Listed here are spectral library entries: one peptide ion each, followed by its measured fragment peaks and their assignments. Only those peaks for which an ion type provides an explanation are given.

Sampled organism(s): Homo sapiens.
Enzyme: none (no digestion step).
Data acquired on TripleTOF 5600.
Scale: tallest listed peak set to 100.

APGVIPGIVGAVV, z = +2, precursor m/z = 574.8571
268.165;33 <internal-IPG>
325.188;26 <b4+>
438.267;12 <b5+>
566.345;12 <parent-NH3++>
592.340;25 <b7+>
705.428;80 <b8+>
711.447;18 <y8+>
804.495;33 <b9+>
861.522;83 <b10+>
932.563;100 <b11+>
1031.629;14 <b12+>
ID confidence: confident, 99%